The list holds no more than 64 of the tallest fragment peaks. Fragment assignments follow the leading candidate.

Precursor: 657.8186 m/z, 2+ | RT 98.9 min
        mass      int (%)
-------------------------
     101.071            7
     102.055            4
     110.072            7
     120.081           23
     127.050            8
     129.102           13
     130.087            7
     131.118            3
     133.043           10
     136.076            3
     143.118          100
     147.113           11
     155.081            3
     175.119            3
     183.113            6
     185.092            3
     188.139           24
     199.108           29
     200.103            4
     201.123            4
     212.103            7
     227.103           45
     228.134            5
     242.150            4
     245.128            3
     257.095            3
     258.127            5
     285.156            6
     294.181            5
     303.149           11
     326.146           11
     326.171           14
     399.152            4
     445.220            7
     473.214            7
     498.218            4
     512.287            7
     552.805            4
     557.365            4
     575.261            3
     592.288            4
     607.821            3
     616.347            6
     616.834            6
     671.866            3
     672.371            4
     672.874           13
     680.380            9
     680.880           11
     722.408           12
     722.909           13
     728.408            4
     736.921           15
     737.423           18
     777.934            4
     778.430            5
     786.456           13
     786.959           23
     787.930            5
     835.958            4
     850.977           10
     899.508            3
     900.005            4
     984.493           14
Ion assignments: 147.113 y1 +K, 294.181 y2 +F, 512.287 y4 +FA, 984.493 y8, 129.102 y1-H2O, 130.087 y1-NH3, 143.118 a1, 303.149 a2, 326.146 internal PNN, 473.214 internal PNNF, 120.081 F immonium, 133.043 C(cam) immonium
Best match: [Carbamidomethyl]-IC[Carbamidomethyl]PNNFFAFK
Conf.: uncertain
Also possible: none

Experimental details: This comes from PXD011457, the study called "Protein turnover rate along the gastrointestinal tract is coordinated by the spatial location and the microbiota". The sample was obtained from Mus musculus. Sample conditions: fraction: SAX fraction pH 11. Digestion was done with trypsin. Peptide fragmentation: HCD.